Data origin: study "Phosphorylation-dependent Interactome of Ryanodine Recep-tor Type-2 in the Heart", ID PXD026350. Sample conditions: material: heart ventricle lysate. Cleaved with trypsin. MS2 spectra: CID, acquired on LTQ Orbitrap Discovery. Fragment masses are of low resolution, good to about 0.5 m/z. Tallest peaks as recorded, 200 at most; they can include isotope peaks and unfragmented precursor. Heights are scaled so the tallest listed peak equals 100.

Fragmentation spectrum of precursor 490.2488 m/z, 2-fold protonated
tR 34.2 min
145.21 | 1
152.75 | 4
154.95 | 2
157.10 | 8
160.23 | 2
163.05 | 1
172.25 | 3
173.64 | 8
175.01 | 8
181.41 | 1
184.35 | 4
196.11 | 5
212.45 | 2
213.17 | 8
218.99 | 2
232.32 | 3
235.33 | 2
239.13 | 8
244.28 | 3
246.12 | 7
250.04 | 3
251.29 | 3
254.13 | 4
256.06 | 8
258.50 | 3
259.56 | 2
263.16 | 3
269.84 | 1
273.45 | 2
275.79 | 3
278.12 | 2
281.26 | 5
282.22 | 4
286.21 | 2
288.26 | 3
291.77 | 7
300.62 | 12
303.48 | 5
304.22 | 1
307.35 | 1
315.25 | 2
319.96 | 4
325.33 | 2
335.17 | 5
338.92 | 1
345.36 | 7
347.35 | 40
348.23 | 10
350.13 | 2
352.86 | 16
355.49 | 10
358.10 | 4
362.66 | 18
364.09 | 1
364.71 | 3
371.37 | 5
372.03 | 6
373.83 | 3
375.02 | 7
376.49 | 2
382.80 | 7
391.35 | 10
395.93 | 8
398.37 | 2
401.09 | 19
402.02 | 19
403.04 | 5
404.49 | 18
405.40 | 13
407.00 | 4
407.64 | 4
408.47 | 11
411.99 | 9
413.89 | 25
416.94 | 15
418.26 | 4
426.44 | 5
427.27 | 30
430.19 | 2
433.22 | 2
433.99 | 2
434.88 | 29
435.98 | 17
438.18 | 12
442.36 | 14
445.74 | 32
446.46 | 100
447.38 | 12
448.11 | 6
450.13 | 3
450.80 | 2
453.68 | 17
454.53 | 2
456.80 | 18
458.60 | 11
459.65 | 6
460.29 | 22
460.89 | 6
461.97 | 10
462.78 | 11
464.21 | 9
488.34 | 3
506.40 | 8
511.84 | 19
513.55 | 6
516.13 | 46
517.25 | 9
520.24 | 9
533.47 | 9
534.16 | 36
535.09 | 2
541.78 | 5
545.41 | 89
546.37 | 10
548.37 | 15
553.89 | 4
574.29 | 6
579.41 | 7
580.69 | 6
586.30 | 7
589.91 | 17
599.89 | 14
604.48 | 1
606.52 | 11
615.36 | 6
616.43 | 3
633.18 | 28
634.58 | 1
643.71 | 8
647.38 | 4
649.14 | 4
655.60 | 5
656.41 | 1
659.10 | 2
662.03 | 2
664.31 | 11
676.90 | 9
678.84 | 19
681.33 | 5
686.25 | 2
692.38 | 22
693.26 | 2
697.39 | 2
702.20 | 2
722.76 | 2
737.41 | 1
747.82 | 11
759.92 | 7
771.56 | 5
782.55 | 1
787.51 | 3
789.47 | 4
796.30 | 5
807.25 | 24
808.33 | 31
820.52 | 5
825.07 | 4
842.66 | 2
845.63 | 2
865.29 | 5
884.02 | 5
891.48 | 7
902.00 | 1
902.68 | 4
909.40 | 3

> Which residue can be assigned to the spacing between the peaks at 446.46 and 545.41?
Peak-to-peak difference 98.95; matches valine (V), residue mass 99.07.

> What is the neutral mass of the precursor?
978.483 Da, from (m/z − 1.00728) × 2.

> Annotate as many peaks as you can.
175.01: y1 +R
446.46: y3 +VD(+57.02)
545.41: y4 +V
692.38: y5 +F
807.25: y6 +D
534.16: b5
633.18: b6 +V
157.10: y1-H2O
154.95: b2-H2O
516.13: b5-H2O
447.38: y3 iso1
517.25: b5-H2O iso1
535.09: b5 iso1
546.37: y4 iso1
693.26: y5 iso1

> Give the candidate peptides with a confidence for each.
* ATDFVVD(+57.02)R, probability 0.90

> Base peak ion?
Peak m/z 446.46 -> y3: the last 3 residues (VDR), charge 1+.

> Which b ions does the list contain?
b5 and b6.

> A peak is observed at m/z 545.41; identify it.
m/z 545.41 is due to y4, that is, the last 4 residues (VVDR), charge 1+.

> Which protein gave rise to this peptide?
Isocitrate dehydrogenase [NADP], mitochondrial (Idh2, P54071), residues 181 to 188.